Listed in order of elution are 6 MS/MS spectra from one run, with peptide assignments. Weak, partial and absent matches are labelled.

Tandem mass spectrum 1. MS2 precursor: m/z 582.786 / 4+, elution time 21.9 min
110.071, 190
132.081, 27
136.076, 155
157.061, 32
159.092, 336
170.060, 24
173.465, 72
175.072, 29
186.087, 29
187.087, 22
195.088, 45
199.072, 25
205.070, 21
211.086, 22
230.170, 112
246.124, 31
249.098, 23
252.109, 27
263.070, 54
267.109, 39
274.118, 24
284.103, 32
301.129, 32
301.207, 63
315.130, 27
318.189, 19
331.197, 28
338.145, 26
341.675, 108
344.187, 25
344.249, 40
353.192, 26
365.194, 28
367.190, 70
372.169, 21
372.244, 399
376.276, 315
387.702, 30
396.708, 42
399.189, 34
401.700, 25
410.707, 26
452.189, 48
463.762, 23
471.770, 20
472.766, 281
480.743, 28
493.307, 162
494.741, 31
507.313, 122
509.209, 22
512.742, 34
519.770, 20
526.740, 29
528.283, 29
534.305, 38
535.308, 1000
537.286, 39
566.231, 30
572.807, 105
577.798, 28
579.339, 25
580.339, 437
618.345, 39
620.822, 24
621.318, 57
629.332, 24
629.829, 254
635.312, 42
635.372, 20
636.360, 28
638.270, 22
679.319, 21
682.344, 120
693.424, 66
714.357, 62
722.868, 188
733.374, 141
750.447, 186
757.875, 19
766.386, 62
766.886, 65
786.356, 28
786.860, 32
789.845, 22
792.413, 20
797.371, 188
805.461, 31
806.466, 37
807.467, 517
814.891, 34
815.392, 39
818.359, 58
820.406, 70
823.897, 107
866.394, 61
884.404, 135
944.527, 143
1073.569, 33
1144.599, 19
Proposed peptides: {"[+229.1629]-AAYM[+15.9949]DSWNAEHGGISN[+0.9840]K[+229.1629] at M+2": "highly likely"}
PTMs: a TMT 6/10/11-plex tag on the N-terminus, oxidation on M4, deamidation on N16 and a TMT 6/10/11-plex tag on K17
Molecular formula: C95[13C]8H154N24[15N]2O33S
Source protein: Probable alpha/beta-glucosidase agdC (CTHT_0050770, G0SD45)
Fragment assignments: 110.07 -> H immonium | 136.08 -> Y immonium | 159.09 -> W immonium | 230.17 -> tag ion | 252.11 -> int. HGG | 301.21 -> b1 | 315.13 -> int. NAE | 338.15 -> int. AEH | 344.25 -> a2 | 365.19 -> int. HGGI | 372.17 -> int. WNA | 372.24 -> b2 | 376.28 -> y1 | 452.19 -> int. NAEH | 471.77 -> y7^2 | 507.31 -> a3 | 535.31 -> b3 | 618.35 -> b4-CH4SO | 682.34 -> b4 | 733.37 -> b5-CH4SO | 789.85 -> b12^2 | 797.37 -> b5 | 805.46 -> y6 | 806.47 -> y6+i | 807.47 -> y6+2i | 818.36 -> b13^2 | 820.41 -> b6-CH4SO | 866.39 -> b6-H2O | 884.40 -> b6

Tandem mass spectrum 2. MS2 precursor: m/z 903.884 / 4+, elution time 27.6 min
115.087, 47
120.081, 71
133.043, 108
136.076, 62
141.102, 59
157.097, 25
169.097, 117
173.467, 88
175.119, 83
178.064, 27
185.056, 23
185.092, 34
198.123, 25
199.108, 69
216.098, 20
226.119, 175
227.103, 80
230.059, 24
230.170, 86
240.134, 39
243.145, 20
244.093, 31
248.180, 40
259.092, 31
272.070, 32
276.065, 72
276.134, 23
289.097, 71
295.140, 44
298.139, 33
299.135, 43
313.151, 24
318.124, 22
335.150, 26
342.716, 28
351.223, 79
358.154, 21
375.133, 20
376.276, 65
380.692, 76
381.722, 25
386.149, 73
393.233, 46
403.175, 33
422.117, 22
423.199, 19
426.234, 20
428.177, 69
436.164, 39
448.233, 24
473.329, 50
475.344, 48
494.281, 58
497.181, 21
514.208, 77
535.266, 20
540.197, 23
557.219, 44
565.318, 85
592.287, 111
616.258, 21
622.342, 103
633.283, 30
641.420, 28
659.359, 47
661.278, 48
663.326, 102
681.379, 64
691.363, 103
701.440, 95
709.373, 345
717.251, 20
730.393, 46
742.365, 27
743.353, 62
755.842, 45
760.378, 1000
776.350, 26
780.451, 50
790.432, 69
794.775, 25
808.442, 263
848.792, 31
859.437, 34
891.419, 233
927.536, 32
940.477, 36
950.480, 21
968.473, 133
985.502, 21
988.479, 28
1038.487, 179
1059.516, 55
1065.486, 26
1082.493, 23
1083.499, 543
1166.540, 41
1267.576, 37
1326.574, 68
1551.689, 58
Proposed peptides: {"[+229.1629]-YTAGSVC[+57.0215]DPSNEEC[+57.0215]C[+57.0215]TPQC[+57.0215]QFMPAGSIC[+57.0215]R at M+1": "almost certain"}
PTMs: a TMT 6/10/11-plex tag on the N-terminus, carbamidomethylation on C7, carbamidomethylation on C14, carbamidomethylation on C15, carbamidomethylation on C19 and carbamidomethylation on C28
Molecular formula: C143[13C]4H228N41[15N]O52S6
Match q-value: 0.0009
Source protein: Disintegrin and metalloproteinase domain-containing protein B (CTHT_0004400, G0RZW0)
Fragment assignments: 120.08 -> F immonium | 133.04 -> C(cam) immonium | 136.08 -> Y immonium | 141.10 -> int. PA-CO | 157.10 -> int. PS-CO | 169.10 -> int. PA | 175.12 -> y1 | 185.09 -> int. PS | 198.12 -> int. PQ-CO | 199.11 -> int. TP | 216.10 -> int. AGS | 226.12 -> int. PQ | 230.17 -> tag ion | 244.09 -> int. NE | 259.09 -> int. EE | 276.07 -> int. C[+57.0215]D | 276.13 -> int. QF | 289.10 -> int. QC[+57.0215] | 299.14 -> int. PSN | 313.15 -> int. PAGS | 318.12 -> y2-NH3 | 335.15 -> y2 | 375.13 -> int. VC[+57.0215]D | 380.69 -> y7^2 | 386.15 -> int. PQC[+57.0215] | 393.23 -> b1 | 422.12 -> int. C[+57.0215]C[+57.0215]T | 426.23 -> int. PAGSI | 428.18 -> int. PSNE | 436.16 -> int. C[+57.0215]QF | 448.23 -> y3 | 494.28 -> b2 | 514.21 -> int. PQC[+57.0215]Q | 535.27 -> y4 | 557.22 -> int. PSNEE | 565.32 -> b3 | 592.29 -> y5 | 622.34 -> b4 | 661.28 -> int. PQC[+57.0215]QF | 663.33 -> y6 | 681.38 -> a5 | 691.36 -> b5-H2O | 709.37 -> b5 | 717.25 -> int. PSNEEC[+57.0215] | 742.37 -> y7-H2O | 743.35 -> y7-NH3 | 760.38 -> y7 | 776.35 -> y13^2 | 780.45 -> a6 | 790.43 -> b6-H2O | 808.44 -> b6 | 891.42 -> y8 | 940.48 -> a7 | 968.47 -> b7 | 1038.49 -> y9 | 1065.49 -> b8-H2O | 1083.50 -> b8 | 1166.54 -> y10 | 1267.58 -> b10 | 1326.57 -> y11 | 1551.69 -> y13

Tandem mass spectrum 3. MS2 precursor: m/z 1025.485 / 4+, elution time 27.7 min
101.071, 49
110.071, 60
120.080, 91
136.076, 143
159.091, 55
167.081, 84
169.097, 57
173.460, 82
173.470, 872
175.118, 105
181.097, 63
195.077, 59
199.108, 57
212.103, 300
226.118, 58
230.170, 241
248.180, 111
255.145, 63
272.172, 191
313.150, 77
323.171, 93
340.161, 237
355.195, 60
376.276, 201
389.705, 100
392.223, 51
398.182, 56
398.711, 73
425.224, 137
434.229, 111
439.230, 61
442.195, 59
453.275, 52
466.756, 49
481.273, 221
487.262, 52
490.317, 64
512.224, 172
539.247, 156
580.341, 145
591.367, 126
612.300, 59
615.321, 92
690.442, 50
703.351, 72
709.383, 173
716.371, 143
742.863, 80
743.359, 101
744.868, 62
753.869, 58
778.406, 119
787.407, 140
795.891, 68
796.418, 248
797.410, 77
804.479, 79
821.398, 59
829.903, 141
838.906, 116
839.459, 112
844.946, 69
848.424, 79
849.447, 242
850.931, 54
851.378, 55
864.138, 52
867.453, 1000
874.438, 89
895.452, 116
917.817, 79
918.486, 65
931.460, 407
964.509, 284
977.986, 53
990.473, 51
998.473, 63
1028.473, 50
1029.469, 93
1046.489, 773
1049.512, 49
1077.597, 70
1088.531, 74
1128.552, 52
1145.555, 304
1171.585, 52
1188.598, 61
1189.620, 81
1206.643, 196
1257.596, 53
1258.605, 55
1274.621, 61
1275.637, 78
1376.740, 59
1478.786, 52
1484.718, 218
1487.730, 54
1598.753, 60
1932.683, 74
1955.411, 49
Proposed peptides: {"[+229.1629]-NHVESAPPQTDTTSLFM[+15.9949]PNWNPNQVN[+0.9840]GSATGASQPR at M+2": "highly likely"}
PTMs: a TMT 6/10/11-plex tag on the N-terminus, oxidation on M17 and deamidation on N26
Molecular formula: C171[13C]4H267N50[15N]O61S
Source protein: GYF domain-containing protein (CTHT_0064880, G0SG34)
Fragment assignments: 101.07 -> Q immonium | 110.07 -> H immonium | 120.08 -> F immonium | 159.09 -> W immonium | 169.10 -> int. AP | 175.12 -> y1 | 212.10 -> int. PN | 226.12 -> int. PQ | 230.17 -> tag ion | 255.15 -> y2-NH3 | 272.17 -> y2 | 313.15 -> int. SQP | 323.17 -> int. PPQ | 340.16 -> int. PNQ | 355.20 -> b4^2 | 389.71 -> b5-H2O^2 | 398.18 -> int. PNW | 398.71 -> b5^2 | 425.22 -> b6-H2O^2 | 434.23 -> b6^2 | 439.23 -> int. PNQV | 442.20 -> int. PQTD | 453.28 -> a2 | 481.27 -> b2 | 487.26 -> y4 | 512.22 -> int. PNWN | 539.25 -> int. PPQTD | 580.34 -> b3 | 615.32 -> y6 | 703.35 -> b11^2 | 709.38 -> b4 | 716.37 -> y7 | 742.86 -> y15^2 | 743.36 -> y15^2+i | 744.87 -> b12-H2O^2 | 753.87 -> b12^2 | 778.41 -> b5-H2O | 787.41 -> y8 | 795.89 -> b13-NH3^2 | 796.42 -> b5 | 838.91 -> b14-H2O^2 | 839.46 -> a6 | 849.45 -> b6-H2O | 867.45 -> b6 | 874.44 -> y9 | 895.45 -> b15-H2O^2 | 931.46 -> y10 | 964.51 -> b7 | 977.99 -> b16^2 | 998.47 -> y19^2 | 1028.47 -> y11-H2O | 1029.47 -> y11-NH3 | 1046.49 -> y11 | 1145.56 -> y12 | 1189.62 -> b9 | 1484.72 -> y15 | 1598.75 -> y16

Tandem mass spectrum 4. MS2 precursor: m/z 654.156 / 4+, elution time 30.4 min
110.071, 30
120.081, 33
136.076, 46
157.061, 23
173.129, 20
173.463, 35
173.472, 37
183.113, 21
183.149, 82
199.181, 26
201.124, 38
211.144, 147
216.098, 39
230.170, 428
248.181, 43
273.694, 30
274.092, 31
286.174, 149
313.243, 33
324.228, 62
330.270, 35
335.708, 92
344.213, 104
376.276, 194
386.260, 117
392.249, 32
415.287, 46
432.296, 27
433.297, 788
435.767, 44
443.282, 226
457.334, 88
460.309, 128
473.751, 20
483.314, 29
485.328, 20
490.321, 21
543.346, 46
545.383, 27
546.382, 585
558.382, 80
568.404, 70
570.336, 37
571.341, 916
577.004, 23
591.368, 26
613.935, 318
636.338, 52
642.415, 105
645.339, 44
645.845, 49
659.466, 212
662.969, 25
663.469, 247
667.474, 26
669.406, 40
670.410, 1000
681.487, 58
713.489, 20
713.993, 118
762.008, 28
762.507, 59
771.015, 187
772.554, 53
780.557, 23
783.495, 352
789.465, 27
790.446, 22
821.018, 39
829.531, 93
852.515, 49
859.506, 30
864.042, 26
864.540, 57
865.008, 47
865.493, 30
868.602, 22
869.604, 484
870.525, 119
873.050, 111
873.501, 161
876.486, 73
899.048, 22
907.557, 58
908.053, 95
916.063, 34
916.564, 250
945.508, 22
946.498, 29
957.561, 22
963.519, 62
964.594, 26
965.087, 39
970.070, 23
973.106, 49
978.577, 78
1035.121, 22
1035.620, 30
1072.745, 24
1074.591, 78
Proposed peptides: {"[+229.1629]-NVQVLSSN[+0.9840]NTVK[+229.1629]PLIIGK[+229.1629] at M+1": "more likely than not", "[+229.1629]-NVQVLSSNN[+0.9840]TVK[+229.1629]PLIIGK[+229.1629] at M+1": "less likely"}
Source protein: Endonuclease/exonuclease/phosphatase domain-containing protein (CTHT_0064350, G0SEN2)
Fragment assignments under the best match: 173.13 -> int. LS-CO | 183.11 -> int. LS-H2O | 183.15 -> int. PL-CO | 201.12 -> int. LS | 211.14 -> int. PL | 216.10 -> int. NT | 230.17 -> tag ion | 273.69 -> y3^2 | 324.23 -> int. PLI | 344.21 -> b1 | 376.28 -> y1 | 415.29 -> a2 | 433.30 -> y2 | 443.28 -> b2 | 457.33 -> int. VK[+229.1629] | 543.35 -> a3 | 546.38 -> y3 | 558.38 -> int. TVK[+229.1629] | 568.40 -> int. K[+229.1629]PL | 571.34 -> b3 | 613.94 -> y7^2 | 642.42 -> a4 | 659.47 -> y4 | 663.47 -> y8^2 | 667.47 -> int. VK[+229.1629]PL | 670.41 -> b4 | 681.49 -> int. K[+229.1629]PLI | 713.99 -> y9^2 | 762.01 -> y10-H2O^2 | 762.51 -> y10-NH3^2 | 771.02 -> y10^2 | 772.55 -> y5 | 783.50 -> b5 | 852.52 -> b6-H2O | 869.60 -> y6 | 870.53 -> b6 | 957.56 -> b7

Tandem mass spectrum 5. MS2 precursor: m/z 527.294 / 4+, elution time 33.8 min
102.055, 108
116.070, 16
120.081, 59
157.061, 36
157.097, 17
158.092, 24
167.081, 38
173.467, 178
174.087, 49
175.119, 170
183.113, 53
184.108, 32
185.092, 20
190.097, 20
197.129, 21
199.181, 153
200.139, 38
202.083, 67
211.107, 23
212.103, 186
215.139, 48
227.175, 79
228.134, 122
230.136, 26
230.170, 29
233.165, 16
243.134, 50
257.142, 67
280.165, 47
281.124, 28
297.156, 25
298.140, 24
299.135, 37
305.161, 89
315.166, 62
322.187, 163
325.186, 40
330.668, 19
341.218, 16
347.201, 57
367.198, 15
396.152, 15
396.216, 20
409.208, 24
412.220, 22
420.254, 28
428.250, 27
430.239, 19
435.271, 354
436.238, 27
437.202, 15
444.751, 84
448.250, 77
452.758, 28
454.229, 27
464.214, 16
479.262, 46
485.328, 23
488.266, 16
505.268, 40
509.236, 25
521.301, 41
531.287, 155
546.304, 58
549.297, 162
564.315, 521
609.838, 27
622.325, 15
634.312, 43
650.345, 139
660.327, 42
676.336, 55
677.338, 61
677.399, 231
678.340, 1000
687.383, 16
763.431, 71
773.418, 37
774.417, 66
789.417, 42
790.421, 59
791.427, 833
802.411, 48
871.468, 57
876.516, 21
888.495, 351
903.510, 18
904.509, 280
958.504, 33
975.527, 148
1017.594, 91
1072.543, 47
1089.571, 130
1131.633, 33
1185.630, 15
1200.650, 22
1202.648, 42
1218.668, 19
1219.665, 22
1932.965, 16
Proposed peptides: {"[+229.1629]-N[+0.9840]TTELILNSPNIEIFR at M+2": "highly likely"}
PTMs: a TMT 6/10/11-plex tag on the N-terminus and deamidation on N1
Molecular formula: C91[13C]4H155N22[15N]O30
Source protein: Tyrosinase copper-binding domain-containing protein (CTHT_0018720, G0S2W4)
Fragment assignments: 102.06 -> E immonium | 120.08 -> F immonium | 157.10 -> int. SP-CO | 158.09 -> y1-NH3 | 167.08 -> int. SP-H2O | 174.09 -> int. NS-CO | 175.12 -> y1 | 184.11 -> int. PN-CO | 185.09 -> int. SP | 199.18 -> int. LI-CO | 200.14 -> int. LN-CO | 202.08 -> int. NS | 212.10 -> int. PN | 215.14 -> int. EL-CO | 227.18 -> int. LI | 228.13 -> int. LN | 230.17 -> tag ion | 243.13 -> int. EL | 281.12 -> int. NSP-H2O | 297.16 -> int. LNS-H2O | 299.14 -> int. NSP | 305.16 -> y2-NH3 | 315.17 -> int. LNS | 322.19 -> y2 | 325.19 -> int. PNI | 341.22 -> int. ILN | 412.22 -> int. LNSP | 428.25 -> int. ILNS | 435.27 -> y3 | 436.24 -> y7-NH3^2 | 444.75 -> y7^2 | 454.23 -> int. PNIE | 479.26 -> y8-H2O^2 | 488.27 -> y8^2 | 546.30 -> y4-H2O | 564.32 -> y4 | 676.34 -> b4 | 677.34 -> b4+i | 677.40 -> y5 | 678.34 -> b4+2i | 774.42 -> y6-NH3 | 789.42 -> b5 | 790.42 -> b5+i | 791.43 -> b5+2i | 871.47 -> y7-NH3 | 888.50 -> y7 | 958.50 -> y8-NH3 | 975.53 -> y8 | 1072.54 -> y9-NH3 | 1089.57 -> y9 | 1185.63 -> y10-NH3 | 1202.65 -> y10

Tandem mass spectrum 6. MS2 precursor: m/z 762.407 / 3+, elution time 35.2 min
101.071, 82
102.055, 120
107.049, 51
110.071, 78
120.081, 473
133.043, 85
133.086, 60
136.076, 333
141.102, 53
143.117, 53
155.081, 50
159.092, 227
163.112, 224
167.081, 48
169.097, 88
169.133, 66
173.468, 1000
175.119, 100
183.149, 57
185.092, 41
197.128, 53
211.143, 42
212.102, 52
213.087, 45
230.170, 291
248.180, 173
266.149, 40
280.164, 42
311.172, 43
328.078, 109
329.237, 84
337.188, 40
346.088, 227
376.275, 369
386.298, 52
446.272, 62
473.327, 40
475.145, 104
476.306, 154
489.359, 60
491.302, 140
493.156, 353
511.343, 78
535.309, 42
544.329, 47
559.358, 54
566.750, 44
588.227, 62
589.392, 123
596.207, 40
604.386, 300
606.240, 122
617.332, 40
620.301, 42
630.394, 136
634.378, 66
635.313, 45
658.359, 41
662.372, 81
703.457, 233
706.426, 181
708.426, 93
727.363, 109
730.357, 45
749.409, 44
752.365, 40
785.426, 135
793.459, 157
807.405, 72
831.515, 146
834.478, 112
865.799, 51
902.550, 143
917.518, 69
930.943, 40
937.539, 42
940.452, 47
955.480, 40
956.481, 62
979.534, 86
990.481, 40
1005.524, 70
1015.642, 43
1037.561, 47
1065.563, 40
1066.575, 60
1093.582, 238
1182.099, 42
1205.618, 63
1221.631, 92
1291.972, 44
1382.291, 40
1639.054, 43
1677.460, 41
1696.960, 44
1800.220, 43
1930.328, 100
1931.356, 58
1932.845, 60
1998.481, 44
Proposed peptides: {"[+229.1629]-VFIN[+0.9840]QTEQGGWYALSALR at M+2": "about even", "[+229.1629]-VFINQTEQGGWYALSALR at M+3": "less likely", "[+229.1629]-VFINQ[+0.9840]TEQGGWYALSALR at M+2": "less likely"}
Source protein: non-specific serine/threonine protein kinase (CTHT_0000300, G0RXT3)
Fragment assignments under the best match: 101.07 -> Q immonium | 102.06 -> E immonium | 120.08 -> F immonium | 136.08 -> Y immonium | 159.09 -> W immonium | 175.12 -> y1 | 230.17 -> tag ion | 329.24 -> b1 | 446.27 -> y4 | 476.31 -> b2 | 559.36 -> y5 | 589.39 -> b3 | 630.39 -> y6 | 793.46 -> y7 | 979.53 -> y8 | 1093.58 -> y10 | 1221.63 -> y11

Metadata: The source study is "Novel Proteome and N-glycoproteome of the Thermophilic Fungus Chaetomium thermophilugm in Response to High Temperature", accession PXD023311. The sample was obtained from Thermochaetoides thermophila. The peptides come from proteins digested with trypsin. Instrument = Q Exactive Plus; fragmentation = HCD.